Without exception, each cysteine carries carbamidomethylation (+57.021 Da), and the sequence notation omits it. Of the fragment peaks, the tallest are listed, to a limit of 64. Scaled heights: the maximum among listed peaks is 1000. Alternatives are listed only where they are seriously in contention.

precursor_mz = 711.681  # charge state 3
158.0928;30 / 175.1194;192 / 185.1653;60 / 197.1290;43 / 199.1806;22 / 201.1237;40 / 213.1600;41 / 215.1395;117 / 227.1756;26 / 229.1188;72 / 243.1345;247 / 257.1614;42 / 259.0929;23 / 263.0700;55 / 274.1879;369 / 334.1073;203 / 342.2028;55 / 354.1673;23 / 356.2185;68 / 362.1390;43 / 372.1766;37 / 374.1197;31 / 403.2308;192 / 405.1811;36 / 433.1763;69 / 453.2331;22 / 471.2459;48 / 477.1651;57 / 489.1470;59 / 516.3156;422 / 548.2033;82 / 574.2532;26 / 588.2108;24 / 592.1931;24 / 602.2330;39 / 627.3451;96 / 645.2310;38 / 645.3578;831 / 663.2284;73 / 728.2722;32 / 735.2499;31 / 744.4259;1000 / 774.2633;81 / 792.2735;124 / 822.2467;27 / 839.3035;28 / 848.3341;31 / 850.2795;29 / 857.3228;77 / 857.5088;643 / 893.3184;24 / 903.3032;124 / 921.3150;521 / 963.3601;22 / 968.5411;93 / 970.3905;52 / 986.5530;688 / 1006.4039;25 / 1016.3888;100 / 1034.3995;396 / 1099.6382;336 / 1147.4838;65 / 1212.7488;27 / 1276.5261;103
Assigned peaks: y1 (175.1194), y2 (274.1879), y3 (403.2308), y4 (516.3156), y5 (645.3578), y6 (744.4259), y7 (857.5088), y8 (986.5530), y9 (1099.6382), b3 (334.1073), b4 (433.1763), b5 (548.2033), b6 (663.2284), b7 (792.2735), b8 (921.3150), b9 (1034.3995), b10 (1147.4838), b11 (1276.5261), y1-NH3 (158.0928), y2-NH3 (257.1614), y5-H2O (627.3451), y8-H2O (968.5411), b7-CH4SO (728.2722), b7-H2O (774.2633), b8-CH4SO (857.3228), b8-H2O (903.3032), b9-H2O (1016.3888), a4 (405.1811), a8 (893.3184), a9 (1006.4039), int LV-CO (185.1653), int IL-CO (199.1806), int VE-CO (201.1237), int LV (213.1600), int EI-CO (215.1395), int IL (227.1756), int VE (229.1188), int EI (243.1345), int EE (259.0929), int DM(ox) (263.0700), int ELV (342.2028), int EEI-H2O (354.1673), int EIL (356.2185), int DM(ox)V (362.1390), int EEI (372.1766), int DEE (374.1197), int ELVE (471.2459), int DM(ox)VD (477.1651), int DDEE (489.1470)
Sequence: ADM(ox)VDDEEILELVELEVR
Confidence: very strong
Modified residues: oxidation on M3
Elemental formula: C90H149N21O36S
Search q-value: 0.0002
Protein: Elongation factor Tu (tuf2, A0ABY3Z539)
Organism: Streptomyces rimosus

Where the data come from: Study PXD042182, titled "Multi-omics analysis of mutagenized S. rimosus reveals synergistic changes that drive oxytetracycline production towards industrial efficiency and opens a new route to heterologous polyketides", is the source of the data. The origin of the sample is Streptomyces rimosus subsp. rimosus. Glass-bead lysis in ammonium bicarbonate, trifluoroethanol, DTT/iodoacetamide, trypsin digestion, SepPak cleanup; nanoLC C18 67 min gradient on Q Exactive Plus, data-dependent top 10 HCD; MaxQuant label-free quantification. Conditions of this sample: material: cells. Cleaved with trypsin. Processing: isotope clusters collapsed and converted to charge 1; other peaks left as measured.